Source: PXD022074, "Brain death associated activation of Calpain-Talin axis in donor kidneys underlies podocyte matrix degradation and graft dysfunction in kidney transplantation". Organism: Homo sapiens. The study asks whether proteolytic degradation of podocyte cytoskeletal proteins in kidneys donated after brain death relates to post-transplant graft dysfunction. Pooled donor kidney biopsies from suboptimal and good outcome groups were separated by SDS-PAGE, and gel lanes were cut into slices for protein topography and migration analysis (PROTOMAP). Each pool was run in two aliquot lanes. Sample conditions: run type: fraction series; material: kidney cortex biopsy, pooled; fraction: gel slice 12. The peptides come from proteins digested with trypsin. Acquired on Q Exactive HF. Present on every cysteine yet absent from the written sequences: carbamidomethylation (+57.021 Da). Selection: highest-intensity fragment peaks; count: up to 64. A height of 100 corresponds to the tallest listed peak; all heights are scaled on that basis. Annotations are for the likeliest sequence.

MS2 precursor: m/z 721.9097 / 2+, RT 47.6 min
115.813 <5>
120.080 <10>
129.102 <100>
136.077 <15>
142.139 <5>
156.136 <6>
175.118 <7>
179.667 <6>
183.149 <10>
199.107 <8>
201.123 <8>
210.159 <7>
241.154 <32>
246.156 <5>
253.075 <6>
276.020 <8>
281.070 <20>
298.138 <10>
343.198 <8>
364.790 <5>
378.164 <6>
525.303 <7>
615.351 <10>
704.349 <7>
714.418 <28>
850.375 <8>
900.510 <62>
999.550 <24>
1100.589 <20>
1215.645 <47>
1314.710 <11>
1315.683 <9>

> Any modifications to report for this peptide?
No.

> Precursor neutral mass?
That works out to 1441.805 Da: (m/z − 1.00728) × 2.

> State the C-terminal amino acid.
It is arginine (R).

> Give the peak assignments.
| m/z | ion |
|---|---|
| 900.510 | y8 |
| 1215.645 | y11 |
| 714.418 | y7 |
| 1314.710 | y12 |
| 615.351 | y6 |
| 343.198 | b3 |
| 525.303 | b5-18 |
| 210.159 | b2-18 |
| 175.118 | y1 |

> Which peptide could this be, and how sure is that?
KVDTVWVNVGGLR (0.99)

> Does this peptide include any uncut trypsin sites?
1 missed, following K1.